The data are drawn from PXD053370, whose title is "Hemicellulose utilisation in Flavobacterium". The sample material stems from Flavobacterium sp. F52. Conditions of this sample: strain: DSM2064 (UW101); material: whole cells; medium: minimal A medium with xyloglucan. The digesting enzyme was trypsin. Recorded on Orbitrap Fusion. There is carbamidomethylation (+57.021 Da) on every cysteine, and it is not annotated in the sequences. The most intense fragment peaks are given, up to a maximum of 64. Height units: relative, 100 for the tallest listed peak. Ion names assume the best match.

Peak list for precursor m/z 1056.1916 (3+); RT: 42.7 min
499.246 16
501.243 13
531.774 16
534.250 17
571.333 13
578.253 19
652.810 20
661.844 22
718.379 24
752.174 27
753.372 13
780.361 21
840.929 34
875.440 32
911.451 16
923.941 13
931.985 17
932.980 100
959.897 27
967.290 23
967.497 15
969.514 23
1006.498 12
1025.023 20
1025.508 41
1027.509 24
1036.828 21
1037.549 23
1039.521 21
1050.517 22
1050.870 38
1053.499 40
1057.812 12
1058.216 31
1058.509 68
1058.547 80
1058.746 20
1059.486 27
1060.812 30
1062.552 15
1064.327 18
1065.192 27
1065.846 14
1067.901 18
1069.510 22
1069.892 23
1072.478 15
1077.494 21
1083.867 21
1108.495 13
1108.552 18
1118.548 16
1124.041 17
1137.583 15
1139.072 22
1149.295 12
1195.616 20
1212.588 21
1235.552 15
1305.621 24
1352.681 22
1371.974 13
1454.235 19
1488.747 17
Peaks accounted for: y7 (780.361), y11 (1118.548), y13^2 +AD (652.810), y15 +AI (1488.747), y21^2 (1058.509), b13^2 (661.844), b14^2 +I (718.379), b17^2 +DQA (875.440), b18^2 +I (931.985), b19^2 +A (967.497), b20^2 +D (1025.023), b23^2 +GPA (1137.583), b27^2 (1352.681), y28-H2O^2 (1454.235), b13-NH3 (1305.621), prec-NH3^3 (1050.517)
Interpretation: IAGRPEQAEVEAAIDQAIADGPALAM[Oxidation]VNSDK
Confidence: 0.90
PTMs: oxidation on M26
Molecular formula: C133H220N38O49S
Error: -2.6 ppm
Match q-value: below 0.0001
Observed mass: 3165.553 Da
Order not shown by the fragments: I1-V10, E11-A13, D15-Q16, G21-A23, A25-V27, N28-K31